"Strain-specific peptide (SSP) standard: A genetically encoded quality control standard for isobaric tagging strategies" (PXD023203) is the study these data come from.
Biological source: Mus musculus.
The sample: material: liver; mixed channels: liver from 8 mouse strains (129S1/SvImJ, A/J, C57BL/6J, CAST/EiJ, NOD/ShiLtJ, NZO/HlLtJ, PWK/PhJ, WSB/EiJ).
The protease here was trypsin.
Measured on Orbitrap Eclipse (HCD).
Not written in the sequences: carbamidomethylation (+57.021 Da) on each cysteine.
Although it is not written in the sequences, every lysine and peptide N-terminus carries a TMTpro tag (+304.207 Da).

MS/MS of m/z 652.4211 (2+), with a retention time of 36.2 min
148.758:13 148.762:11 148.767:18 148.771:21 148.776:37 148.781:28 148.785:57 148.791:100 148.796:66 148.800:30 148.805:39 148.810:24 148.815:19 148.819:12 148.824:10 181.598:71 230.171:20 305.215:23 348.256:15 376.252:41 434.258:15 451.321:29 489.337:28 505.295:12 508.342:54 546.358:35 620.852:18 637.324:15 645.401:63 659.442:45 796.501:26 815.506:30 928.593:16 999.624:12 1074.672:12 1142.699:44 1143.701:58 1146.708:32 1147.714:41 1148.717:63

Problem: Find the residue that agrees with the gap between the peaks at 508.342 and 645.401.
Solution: The gap equals 137.059 and corresponds to histidine (H), which has a residue mass of 137.059.

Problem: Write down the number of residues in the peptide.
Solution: Number of residues: 7.

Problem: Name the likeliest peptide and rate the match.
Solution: {"ALGLHGK": 0.99}

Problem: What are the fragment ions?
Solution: y1 at 451.321, y2 at 508.342, y3 at 645.401, y5 at 815.506, y6 at 928.593, b1 at 376.252, b2 at 489.337, b3 at 546.358, b4 at 659.442, b5 at 796.501, a1 at 348.256, intact tag at 305.215

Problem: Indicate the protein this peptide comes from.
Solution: ATP-binding cassette sub-family D member 3 (Abcd3, P55096), residues 32 to 38.

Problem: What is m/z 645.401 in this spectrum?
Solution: m/z 645.401 is identified as y3, representing the last 3 residues (HGK), charge 1+.